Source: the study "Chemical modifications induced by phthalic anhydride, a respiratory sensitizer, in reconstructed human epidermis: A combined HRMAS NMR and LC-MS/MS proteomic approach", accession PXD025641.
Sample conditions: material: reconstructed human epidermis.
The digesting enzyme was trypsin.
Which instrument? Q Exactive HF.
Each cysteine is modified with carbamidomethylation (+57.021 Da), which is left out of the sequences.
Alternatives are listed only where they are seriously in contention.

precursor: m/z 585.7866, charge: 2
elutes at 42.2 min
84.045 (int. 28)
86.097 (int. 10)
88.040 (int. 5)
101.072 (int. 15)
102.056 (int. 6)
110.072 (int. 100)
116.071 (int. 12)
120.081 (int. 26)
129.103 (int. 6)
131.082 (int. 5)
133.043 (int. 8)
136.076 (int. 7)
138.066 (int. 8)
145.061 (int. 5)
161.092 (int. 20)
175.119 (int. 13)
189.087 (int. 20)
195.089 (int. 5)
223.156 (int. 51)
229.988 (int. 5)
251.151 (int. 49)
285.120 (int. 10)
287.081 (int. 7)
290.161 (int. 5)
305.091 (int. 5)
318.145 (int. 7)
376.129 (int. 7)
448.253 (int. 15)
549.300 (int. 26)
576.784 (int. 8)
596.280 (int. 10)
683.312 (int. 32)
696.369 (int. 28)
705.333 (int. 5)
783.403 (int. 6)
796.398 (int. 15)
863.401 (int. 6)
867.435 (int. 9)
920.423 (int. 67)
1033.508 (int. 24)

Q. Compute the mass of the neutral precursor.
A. It is 1169.559 Da, since (m/z − 1.00728) × 2 gives that value.

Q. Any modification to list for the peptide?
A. No, none.

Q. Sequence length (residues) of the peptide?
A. The peptide is 10 residues long.

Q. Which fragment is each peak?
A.
175.119 y1
705.333 y5
863.401 y7
920.423 y8
1033.508 y9
251.151 b2
290.161 b3-H2O
223.156 a2
576.784 parent-H2O++
145.061 int GS
84.045 imm(E-H2O)
86.097 imm(L/I)
101.072 imm(Q)
102.056 imm(E)
110.072 imm(H)

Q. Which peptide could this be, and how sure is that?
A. HLGSAWEQSR, probability 0.99

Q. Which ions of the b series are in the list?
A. b2.

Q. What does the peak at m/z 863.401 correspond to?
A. The peak at m/z 863.401 is y7: the last 7 residues (SAWEQSR), charge 1+.

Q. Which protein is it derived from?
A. Filaggrin (FLG, P20930), residues 1942 to 1951.